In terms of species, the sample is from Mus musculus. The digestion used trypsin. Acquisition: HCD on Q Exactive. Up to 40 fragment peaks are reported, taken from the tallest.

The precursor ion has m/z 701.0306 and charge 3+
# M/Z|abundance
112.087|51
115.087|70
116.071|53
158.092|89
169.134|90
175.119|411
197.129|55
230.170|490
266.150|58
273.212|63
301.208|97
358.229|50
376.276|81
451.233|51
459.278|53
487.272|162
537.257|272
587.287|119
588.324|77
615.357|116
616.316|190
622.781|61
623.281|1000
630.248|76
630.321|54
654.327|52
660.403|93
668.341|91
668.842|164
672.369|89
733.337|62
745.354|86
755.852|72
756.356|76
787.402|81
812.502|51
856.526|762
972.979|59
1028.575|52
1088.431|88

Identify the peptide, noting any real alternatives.
(tmt)-AGEEERGDGDPVSVVTVR
Assignment confidence: 0.99

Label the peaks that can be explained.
{"175.119": "y1+", "660.403": "y6+", "856.526": "y8+", "1028.575": "y10+", "301.208": "b1+", "358.229": "b2+", "487.272": "b3+", "616.316": "b4+", "745.354": "b5+", "451.233": "b6++", "537.257": "b8++", "623.281": "b10++", "158.092": "y1-NH3+", "755.852": "b13-H2O++", "273.212": "a1+", "459.278": "a3+", "588.324": "a4+", "169.134": "int. PV-CO", "197.129": "int. PV", "112.087": "imm(R-NH3)", "230.170": "tag ion", "756.356": "b13-H2O++ isotope"}

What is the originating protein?
FH1/FH2 domain-containing protein 1 (Fhod1, Q6P9Q4), residues 2 to 19.

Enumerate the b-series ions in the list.
b1, b2, b3, b4, b5, b6, b8 and b10.

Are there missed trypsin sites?
Missed cleavages: 1; C-terminal to R6.